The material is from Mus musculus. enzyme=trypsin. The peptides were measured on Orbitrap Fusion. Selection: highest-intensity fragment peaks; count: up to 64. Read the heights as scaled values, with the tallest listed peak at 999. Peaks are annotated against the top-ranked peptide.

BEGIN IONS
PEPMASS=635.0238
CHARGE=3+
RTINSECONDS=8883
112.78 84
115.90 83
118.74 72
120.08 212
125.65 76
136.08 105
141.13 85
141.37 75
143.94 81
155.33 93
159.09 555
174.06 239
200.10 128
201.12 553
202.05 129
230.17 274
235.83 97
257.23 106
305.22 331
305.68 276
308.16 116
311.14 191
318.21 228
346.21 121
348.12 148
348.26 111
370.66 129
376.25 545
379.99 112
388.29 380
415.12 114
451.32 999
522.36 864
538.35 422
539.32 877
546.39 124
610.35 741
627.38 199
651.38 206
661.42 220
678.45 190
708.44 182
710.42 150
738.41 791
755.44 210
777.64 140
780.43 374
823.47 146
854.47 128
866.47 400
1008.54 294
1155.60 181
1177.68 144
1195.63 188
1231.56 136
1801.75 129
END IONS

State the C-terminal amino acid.
K, that is, lysine.

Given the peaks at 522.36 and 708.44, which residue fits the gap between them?
A residue mass of 186.08, that of tryptophan (W), matches the observed gap of 186.08.

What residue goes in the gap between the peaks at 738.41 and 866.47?
Between the peaks lies a gap of 128.06, matching glutamine (Q), for which the residue mass is 128.06.

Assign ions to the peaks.
y1 +K[+304.2071] 451.32 | y2 +A 522.36 | y3 +W 708.44 | y4 +D 823.47 | b1 +[+304.2071]-A 376.25 | b2 +Y 539.32 | b3 +A 610.35 | b4 +Q 738.41 | b5 +Q 866.47 | b8 +LTD 1195.63 | y3-17^2 346.21 | a1 348.26 | a4 710.42 | int(AQ) 200.10 | Imm-Y 136.08 | Imm-W 159.09 | intact tag 305.22

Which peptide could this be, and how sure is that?
[+304.2071]-AYAQQLTDWAK[+304.2071]
Certainty: 99%

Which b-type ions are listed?
b1, b2, b3, b4, b5 and b8.